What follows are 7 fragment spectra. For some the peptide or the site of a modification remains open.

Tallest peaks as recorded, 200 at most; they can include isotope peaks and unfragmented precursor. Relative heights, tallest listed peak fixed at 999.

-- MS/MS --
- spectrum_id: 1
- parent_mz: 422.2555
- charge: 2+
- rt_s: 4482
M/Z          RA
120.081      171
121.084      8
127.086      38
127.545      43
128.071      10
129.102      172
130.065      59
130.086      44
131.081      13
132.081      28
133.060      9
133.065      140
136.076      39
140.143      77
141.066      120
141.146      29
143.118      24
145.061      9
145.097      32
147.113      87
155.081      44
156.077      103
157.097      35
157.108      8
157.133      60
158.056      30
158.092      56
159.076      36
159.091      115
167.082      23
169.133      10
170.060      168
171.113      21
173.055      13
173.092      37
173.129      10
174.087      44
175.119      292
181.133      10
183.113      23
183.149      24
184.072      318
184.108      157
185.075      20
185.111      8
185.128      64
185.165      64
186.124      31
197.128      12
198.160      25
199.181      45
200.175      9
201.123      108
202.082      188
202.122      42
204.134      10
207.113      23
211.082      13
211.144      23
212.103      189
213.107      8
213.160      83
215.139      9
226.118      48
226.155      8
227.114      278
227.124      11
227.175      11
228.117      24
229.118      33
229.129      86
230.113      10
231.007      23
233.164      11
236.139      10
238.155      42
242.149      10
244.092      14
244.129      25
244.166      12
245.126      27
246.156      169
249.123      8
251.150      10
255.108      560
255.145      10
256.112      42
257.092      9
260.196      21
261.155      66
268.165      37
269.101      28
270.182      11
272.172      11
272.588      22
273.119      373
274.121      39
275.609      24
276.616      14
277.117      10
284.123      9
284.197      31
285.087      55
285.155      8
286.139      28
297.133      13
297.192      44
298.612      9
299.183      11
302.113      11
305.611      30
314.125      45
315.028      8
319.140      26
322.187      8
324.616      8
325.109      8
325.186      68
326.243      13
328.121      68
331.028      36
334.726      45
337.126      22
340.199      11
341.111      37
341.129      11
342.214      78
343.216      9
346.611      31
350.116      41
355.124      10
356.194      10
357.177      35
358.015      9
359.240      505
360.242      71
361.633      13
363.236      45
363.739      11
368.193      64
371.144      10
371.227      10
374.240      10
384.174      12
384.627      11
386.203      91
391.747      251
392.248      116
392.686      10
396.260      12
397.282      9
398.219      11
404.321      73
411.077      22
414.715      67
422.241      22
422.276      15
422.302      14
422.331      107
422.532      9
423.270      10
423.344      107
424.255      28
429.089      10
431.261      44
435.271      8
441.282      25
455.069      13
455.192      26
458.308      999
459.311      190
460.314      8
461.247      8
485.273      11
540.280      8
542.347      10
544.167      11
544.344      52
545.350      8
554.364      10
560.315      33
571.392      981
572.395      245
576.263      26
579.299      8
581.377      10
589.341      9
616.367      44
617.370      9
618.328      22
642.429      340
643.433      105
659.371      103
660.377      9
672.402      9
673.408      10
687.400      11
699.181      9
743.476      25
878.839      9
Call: [+43.0058]-GTALVLAR
ID confidence: fairly high
PTMs: carbamylation on the N-terminus
From protein: Transportin-3 (TNPO3, Q9Y5L0)
Protein positions: 564-571
Neutral mass: 842.496 Da
Stretches of unproven order: none
Fragment assignments:
145.10: int TA-CO
155.08: int TA-H2O
157.11: y1-H2O
157.13: int AL-CO
158.09: y1-NH3
173.09: int TA
174.09: a2
175.12: y1
184.07: b2-H2O
185.08: b2-H2O iso1
185.13: int AL
185.17: int LV-CO
202.08: b2
213.16: int LV
229.13: y2-NH3
245.13: a3
246.16: y2
255.11: b3-H2O
256.11: b3-H2O iso1
273.12: b3
274.12: b3 iso1
284.20: int ALV
326.24: int LVL
342.21: y3-NH3
343.22: y3-NH3 iso1
359.24: y3
360.24: y3 iso1
363.24: y7-H2O²⁺
363.74: y7-H2O²⁺ iso1
368.19: b4-H2O
386.20: b4
397.28: int ALVL
441.28: y4-NH3
458.31: y4
459.31: y4 iso1
460.31: y4 iso2
485.27: b5
554.36: y5-NH3
571.39: y5
572.40: y5 iso1
642.43: y6
643.43: y6 iso1
743.48: y7

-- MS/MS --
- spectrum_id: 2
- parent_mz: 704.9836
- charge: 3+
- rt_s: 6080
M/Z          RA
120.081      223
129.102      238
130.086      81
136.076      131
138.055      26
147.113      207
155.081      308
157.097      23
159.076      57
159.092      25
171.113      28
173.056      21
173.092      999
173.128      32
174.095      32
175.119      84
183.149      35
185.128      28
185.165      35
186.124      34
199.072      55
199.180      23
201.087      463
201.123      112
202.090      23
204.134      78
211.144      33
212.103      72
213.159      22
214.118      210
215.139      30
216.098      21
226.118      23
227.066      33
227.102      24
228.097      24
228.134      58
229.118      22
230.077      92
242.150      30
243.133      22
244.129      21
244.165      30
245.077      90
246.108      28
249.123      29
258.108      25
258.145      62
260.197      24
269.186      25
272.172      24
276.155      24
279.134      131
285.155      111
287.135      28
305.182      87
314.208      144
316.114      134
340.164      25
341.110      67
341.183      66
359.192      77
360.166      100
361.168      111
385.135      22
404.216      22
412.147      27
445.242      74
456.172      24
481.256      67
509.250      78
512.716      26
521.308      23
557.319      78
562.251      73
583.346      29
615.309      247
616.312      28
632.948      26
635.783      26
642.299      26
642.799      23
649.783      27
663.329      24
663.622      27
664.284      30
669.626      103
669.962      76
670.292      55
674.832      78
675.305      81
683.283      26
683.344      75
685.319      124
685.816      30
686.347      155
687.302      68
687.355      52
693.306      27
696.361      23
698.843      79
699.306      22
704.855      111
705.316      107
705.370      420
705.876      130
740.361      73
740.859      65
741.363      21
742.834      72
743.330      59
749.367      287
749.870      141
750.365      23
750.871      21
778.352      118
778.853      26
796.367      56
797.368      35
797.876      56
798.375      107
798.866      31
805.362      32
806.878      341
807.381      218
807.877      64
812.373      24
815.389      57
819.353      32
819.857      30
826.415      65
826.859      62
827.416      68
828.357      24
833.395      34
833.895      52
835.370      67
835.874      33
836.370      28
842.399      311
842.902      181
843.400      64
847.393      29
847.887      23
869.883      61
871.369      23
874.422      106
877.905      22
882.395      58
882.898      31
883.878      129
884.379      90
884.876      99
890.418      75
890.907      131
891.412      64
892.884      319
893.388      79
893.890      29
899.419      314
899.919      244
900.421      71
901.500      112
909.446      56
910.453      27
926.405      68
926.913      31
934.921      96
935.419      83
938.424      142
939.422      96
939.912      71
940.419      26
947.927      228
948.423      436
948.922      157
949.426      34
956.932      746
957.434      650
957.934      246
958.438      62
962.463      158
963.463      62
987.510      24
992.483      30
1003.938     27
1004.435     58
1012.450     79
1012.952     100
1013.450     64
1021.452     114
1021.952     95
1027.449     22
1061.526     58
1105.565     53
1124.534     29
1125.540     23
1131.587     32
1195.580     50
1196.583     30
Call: unassigned
Neutral mass: 2111.929 Da

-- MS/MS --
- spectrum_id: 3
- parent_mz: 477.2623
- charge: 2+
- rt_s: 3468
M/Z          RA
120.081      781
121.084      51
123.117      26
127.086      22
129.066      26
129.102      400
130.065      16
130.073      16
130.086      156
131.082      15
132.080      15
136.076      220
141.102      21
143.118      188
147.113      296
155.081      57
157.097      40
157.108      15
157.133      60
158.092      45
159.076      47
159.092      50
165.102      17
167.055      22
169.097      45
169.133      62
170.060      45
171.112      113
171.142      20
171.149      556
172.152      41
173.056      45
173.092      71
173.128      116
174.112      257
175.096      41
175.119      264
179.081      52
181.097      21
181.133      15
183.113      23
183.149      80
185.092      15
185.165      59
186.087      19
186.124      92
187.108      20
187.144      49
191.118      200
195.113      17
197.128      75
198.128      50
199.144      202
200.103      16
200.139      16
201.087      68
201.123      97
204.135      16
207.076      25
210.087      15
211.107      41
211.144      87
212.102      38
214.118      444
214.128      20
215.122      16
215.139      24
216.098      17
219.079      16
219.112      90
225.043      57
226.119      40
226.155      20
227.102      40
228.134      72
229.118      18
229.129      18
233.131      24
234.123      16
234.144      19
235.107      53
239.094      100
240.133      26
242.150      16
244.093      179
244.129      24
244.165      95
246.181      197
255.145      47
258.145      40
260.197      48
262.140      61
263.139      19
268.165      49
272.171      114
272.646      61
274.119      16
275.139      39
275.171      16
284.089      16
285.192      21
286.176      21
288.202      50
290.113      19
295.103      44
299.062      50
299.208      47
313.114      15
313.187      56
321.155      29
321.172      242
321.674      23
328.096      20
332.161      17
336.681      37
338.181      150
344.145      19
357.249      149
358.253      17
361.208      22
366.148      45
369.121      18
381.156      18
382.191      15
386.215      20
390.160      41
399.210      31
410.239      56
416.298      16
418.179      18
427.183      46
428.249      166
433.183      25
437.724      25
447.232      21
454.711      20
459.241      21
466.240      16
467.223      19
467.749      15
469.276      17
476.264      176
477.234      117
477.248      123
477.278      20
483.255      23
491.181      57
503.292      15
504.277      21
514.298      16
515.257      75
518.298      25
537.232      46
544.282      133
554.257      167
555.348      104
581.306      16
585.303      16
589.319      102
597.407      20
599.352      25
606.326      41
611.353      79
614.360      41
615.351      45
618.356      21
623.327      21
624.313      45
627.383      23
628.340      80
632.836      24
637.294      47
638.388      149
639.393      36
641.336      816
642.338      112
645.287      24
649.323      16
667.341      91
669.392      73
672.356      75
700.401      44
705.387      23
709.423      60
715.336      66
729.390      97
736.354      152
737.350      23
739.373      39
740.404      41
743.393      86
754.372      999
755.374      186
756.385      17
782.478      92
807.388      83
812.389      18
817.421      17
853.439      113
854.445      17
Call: [+43.0058]-GLVPPNASR
ID confidence: medium
Neutral mass: 952.510 Da
Fragment assignments:
157.11: y1-H2O
158.09: y1-NH3
175.12: y1
186.12: a2
214.12: b2
215.12: b2 iso1
272.65: y5²⁺
285.19: a3
313.19: b3
321.17: y6²⁺
321.67: y6²⁺ iso1
410.24: b4
447.23: y4
544.28: y5
623.33: y6-H2O
624.31: y6-NH3
641.34: y6
642.34: y6 iso1
740.40: y7

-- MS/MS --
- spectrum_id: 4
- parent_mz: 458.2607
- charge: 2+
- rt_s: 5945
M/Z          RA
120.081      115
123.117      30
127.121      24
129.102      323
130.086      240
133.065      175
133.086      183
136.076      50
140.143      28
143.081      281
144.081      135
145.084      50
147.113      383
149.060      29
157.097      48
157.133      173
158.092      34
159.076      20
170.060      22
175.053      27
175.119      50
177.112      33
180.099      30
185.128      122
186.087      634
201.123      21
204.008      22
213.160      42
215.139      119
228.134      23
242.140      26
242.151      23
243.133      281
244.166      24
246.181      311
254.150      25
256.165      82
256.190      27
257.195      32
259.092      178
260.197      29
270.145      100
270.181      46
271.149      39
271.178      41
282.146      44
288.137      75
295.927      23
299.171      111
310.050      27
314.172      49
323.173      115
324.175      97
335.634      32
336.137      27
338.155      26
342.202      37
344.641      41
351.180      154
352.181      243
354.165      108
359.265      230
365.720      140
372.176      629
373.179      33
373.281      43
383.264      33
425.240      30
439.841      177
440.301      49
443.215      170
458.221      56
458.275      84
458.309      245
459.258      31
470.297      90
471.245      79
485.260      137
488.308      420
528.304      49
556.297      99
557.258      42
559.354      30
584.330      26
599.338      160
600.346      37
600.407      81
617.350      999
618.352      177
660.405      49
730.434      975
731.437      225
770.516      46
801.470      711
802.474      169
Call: [+43.0058]-AALEELVK
ID confidence: fairly high
PTMs: carbamylation on the N-terminus
From protein: Histidine--tRNA ligase, cytoplasmic (HARS1, P12081)
Protein positions: 5-12
Neutral mass: 914.507 Da
Stretches of unproven order: none
Fragment assignments:
129.10: y1-H2O
130.09: y1-NH3
147.11: y1
157.13: int AL-CO
158.09: a2
185.13: int AL
186.09: b2
213.16: int LV
215.14: int LE-CO
243.13: int LE
246.18: y2
259.09: int EE
271.18: a3
299.17: b3
314.17: int ALE
342.20: int ELV
354.17: int LEE-H2O
359.27: y3
365.72: y6²⁺
372.18: int LEE
373.18: int LEE iso1
443.22: int ALEE
470.30: y4-H2O
471.25: int EELV
485.26: int LEEL
488.31: y4
557.26: b5
599.34: y5-H2O
600.35: y5-H2O iso1
617.35: y5
618.35: y5 iso1
730.43: y6
731.44: y6 iso1
801.47: y7
802.47: y7 iso1

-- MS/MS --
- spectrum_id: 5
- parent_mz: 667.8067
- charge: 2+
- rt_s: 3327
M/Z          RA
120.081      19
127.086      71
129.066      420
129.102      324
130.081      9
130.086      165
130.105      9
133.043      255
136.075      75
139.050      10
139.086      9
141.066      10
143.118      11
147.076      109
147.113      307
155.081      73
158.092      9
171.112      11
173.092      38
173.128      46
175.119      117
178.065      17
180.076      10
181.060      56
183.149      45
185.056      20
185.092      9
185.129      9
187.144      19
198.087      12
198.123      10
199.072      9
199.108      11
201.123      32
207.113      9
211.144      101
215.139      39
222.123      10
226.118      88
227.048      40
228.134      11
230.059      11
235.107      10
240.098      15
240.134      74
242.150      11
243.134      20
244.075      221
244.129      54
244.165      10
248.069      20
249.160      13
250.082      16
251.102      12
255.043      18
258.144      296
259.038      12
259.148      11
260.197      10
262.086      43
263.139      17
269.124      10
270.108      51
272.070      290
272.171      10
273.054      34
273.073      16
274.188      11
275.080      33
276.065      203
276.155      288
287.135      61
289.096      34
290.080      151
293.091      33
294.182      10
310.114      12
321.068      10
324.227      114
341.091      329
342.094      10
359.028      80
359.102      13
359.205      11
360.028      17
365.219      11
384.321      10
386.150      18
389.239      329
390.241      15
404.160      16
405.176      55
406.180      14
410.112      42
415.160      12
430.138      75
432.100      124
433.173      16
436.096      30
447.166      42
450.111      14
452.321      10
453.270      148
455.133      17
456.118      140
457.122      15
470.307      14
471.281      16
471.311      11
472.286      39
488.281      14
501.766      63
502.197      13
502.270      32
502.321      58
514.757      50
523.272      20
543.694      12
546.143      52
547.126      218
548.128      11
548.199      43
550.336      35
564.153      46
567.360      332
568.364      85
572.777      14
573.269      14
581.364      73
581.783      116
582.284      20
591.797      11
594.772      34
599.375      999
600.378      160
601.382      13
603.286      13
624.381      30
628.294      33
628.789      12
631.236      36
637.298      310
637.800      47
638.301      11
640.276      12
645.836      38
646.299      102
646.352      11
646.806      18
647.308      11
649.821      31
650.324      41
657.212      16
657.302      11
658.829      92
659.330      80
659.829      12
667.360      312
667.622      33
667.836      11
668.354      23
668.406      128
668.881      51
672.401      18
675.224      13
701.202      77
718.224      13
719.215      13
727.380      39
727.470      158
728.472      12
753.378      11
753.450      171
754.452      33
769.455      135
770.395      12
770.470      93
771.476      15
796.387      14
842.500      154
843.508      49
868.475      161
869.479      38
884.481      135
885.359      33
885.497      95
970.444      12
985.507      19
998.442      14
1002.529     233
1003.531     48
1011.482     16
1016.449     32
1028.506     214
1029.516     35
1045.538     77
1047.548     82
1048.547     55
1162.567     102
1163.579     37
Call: EC[+57.0215]C[+57.0215]DK[+43.0058]PLLEK
ID confidence: medium
Also possible: [+43.0058]-EC[+57.0215]C[+57.0215]DKPLLEK [very low]
From protein: Albumin (ALB, P02769)
Protein positions: 300-309
Neutral mass: 1333.599 Da
Fragment assignments for the leading candidate:
129.10: y1-H2O
130.09: y1-NH3
130.11: y1-H2O iso1
133.04: immonium C(cam)
147.11: y1
258.14: y2-H2O
259.15: y2-H2O iso1
262.09: a2
272.07: b2-H2O
273.07: b2-H2O iso1
276.16: y2
290.08: b2
324.23: int PLL
389.24: y3
390.24: y3 iso1
432.10: b3-H2O
436.10: int C[+57.0215]C[+57.0215]D
447.17: int C[+57.0215]DK[+43.0058]
450.11: b3
453.27: int PLLE
502.32: y4
514.76: y8-NH3²⁺
523.27: y8²⁺
547.13: b4-H2O
548.13: b4-H2O iso1
581.36: y5-H2O
594.77: y9-NH3²⁺
599.38: y5
600.38: y5 iso1
601.38: y5 iso2
603.29: y9²⁺
718.22: b5-H2O
719.22: b5-NH3
753.45: y6-NH3
754.45: y6-NH3 iso1
770.47: y6
771.48: y6 iso1
868.48: y7-NH3
869.48: y7-NH3 iso1
885.50: y7
1028.51: y8-NH3
1029.52: y8-NH3 iso1
1045.54: y8

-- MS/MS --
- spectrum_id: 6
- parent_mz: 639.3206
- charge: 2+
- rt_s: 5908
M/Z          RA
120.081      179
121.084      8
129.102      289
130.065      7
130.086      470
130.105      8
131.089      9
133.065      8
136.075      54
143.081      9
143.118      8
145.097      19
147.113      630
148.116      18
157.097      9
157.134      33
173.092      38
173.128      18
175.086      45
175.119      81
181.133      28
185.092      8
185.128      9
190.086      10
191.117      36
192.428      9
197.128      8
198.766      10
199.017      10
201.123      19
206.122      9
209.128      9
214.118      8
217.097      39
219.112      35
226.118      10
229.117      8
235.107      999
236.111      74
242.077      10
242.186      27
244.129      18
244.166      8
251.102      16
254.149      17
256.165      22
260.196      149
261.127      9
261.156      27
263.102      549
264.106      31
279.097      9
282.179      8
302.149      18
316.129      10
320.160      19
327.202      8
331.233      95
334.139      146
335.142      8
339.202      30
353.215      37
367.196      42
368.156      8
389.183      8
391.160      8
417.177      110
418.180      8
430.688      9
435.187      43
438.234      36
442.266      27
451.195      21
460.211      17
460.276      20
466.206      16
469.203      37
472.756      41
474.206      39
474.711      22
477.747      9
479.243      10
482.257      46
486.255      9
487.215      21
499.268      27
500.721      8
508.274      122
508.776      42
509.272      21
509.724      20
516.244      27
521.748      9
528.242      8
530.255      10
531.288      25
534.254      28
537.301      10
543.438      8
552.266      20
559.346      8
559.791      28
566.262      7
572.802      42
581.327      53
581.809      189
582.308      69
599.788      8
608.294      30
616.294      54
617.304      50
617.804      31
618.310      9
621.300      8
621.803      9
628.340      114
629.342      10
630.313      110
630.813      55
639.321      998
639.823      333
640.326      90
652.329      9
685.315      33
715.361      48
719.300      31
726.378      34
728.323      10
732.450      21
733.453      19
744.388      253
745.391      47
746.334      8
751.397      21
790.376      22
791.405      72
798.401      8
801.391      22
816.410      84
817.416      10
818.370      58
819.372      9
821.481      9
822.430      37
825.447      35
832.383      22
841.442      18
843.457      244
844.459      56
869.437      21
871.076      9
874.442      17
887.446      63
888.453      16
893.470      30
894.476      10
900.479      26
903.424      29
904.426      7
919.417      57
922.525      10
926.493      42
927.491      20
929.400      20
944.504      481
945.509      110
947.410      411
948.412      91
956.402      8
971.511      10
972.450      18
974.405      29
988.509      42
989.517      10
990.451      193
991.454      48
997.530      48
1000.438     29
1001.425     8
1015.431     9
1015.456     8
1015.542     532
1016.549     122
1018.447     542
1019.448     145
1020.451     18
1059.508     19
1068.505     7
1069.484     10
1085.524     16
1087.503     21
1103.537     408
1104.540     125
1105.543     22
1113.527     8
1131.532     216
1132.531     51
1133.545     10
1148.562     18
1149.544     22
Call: DFATVYVEAIK + a sodium ion in place of a proton (+21.982 Da) (site open)
ID confidence: fairly high
From protein: Apolipoprotein A-I (APOA1, P15497)
Protein positions: 36-46
Neutral mass: 1276.627 Da
Fragment assignments:
120.08: immonium F
121.08: immonium F iso1
129.10: y1-H2O
130.09: y1-NH3
130.11: y1-H2O iso1
131.09: y1-NH3 iso1
136.08: immonium Y
145.10: int AT-CO
147.11: y1
148.12: y1 iso1
157.13: int AI-CO
173.09: int AT
173.13: int TV-CO
185.13: int AI
191.12: int FA-CO
201.12: int TV
219.11: int FA
235.11: a2
236.11: a2 iso1
242.19: y2-H2O
251.10: int VE[+21.9819]
260.20: y2
263.10: b2
264.11: b2 iso1
302.15: int FAT-H2O
316.13: b3-H2O
320.16: int FAT
331.23: y3
334.14: b3
335.14: b3 iso1
417.18: b4-H2O
418.18: b4-H2O iso1
435.19: b4
472.76: y8²⁺
482.26: y4
499.27: y9-H2O²⁺
508.27: y9²⁺
508.78: y9²⁺ iso1
509.27: y9²⁺ iso2
516.24: b5-H2O
534.25: b5
572.80: y10-H2O²⁺
581.33: y5
581.81: y10²⁺
582.31: y10²⁺ iso1
630.31: precursor-H2O²⁺
630.81: precursor-H2O²⁺ iso1
639.32: precursor²⁺
639.82: precursor²⁺ iso1
640.33: precursor²⁺ iso2
726.38: y6-H2O
744.39: y6
745.39: y6 iso1
825.45: y7-H2O
843.46: y7
844.46: y7 iso1
919.42: a8
926.49: y8-H2O
927.49: y8-H2O iso1
929.40: b8-H2O
944.50: y8
945.51: y8 iso1
947.41: b8
948.41: b8 iso1
990.45: a9
991.45: a9 iso1
997.53: y9-H2O
1000.44: b9-H2O
1015.54: y9
1016.55: y9 iso1
1018.45: b9
1019.45: b9 iso1
1020.45: b9 iso2
1103.54: a10
1104.54: a10 iso1
1105.54: a10 iso2
1113.53: b10-H2O
1131.53: b10
1132.53: b10 iso1
1133.55: b10 iso2

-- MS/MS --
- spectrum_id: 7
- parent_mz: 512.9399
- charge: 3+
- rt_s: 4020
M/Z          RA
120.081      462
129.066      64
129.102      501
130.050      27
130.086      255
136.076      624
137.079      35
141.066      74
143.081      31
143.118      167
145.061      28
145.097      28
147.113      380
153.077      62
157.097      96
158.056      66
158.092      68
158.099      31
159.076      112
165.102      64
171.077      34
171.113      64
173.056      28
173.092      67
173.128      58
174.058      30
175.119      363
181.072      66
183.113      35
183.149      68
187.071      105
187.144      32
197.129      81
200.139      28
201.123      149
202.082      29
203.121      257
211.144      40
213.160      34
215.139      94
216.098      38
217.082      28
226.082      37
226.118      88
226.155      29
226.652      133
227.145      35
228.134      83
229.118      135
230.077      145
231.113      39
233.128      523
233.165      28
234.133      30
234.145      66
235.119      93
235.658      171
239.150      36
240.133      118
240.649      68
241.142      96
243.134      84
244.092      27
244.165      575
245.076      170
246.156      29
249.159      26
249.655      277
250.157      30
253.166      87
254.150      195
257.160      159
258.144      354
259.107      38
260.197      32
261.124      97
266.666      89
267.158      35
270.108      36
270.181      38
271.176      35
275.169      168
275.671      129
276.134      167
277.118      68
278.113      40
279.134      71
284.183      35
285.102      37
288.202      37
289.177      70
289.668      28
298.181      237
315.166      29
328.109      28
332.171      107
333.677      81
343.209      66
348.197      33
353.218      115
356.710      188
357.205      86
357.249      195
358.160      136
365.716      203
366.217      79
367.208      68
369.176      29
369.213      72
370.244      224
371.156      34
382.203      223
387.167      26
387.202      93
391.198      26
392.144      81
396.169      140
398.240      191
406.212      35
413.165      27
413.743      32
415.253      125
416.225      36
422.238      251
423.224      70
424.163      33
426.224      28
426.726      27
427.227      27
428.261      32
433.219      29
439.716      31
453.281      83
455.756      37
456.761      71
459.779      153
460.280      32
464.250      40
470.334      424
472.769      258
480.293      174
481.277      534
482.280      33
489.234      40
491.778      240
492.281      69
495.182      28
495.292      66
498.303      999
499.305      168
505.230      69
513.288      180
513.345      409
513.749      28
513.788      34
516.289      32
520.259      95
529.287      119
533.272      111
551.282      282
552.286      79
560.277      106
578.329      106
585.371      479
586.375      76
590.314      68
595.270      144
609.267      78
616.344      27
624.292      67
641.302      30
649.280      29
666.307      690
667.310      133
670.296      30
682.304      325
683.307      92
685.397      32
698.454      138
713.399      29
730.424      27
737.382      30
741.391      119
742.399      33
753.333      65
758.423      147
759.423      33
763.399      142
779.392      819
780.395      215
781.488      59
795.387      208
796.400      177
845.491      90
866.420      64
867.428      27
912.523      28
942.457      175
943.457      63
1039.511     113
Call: QK[+14.0157]VQPYLDEFQK
ID confidence: fairly high
PTMs: methylation on K2
From protein: Apolipoprotein A-I (APOA1, P15497)
Protein positions: 118-129
Neutral mass: 1535.798 Da
Stretches of unproven order: Q1-K2
Fragment assignments:
120.08: immonium F
129.10: y1-H2O
130.09: y1-NH3
136.08: immonium Y
137.08: immonium Y iso1
147.11: y1
200.14: int VQ-CO
201.12: int LD-CO
217.08: int DE-CO
226.12: int QP
228.13: int VQ
229.12: int LD
233.13: int PY-CO
234.13: int PY-CO iso1
240.65: b4-H2O²⁺
241.14: b4-NH3²⁺
245.08: int DE
249.66: b4²⁺
250.16: b4²⁺ iso1
253.17: b2-H2O
254.15: b2-NH3
257.16: y2-H2O
258.14: y2-NH3
259.11: int EF-H2O
261.12: int PY
271.18: b2
275.17: y2
276.13: int FQ
277.12: int EF
289.18: b5-H2O²⁺
289.67: b5-NH3²⁺
298.18: b5²⁺
353.22: b3-NH3
358.16: int LDE
370.24: b3
392.14: int DEF
422.24: y3
480.29: b4-H2O
481.28: b4-NH3
482.28: b4-NH3 iso1
489.23: int PYLD
498.30: b4
499.31: b4 iso1
505.23: int LDEF
520.26: y8²⁺
533.27: y4-H2O
551.28: y4
552.29: y4 iso1
578.33: b5-NH3
649.28: y5-NH3
666.31: y5
667.31: y5 iso1
730.42: a6
741.39: b6-NH3
742.40: b6-NH3 iso1
758.42: b6
759.42: b6 iso1
779.39: y6
780.40: y6 iso1
942.46: y7
943.46: y7 iso1
1039.51: y8

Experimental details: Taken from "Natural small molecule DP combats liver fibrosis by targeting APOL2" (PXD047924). The material is from Homo sapiens. Experimental condition: strain: LX-2; material: hepatic stellate cells (live-cell labeling); comparison: 20 µM DP-PT probe versus 20 µM DP-PT probe plus 100 µM DP. Cleaved with trypsin. The fragmentation method was HCD, and the measurements were made on Q Exactive.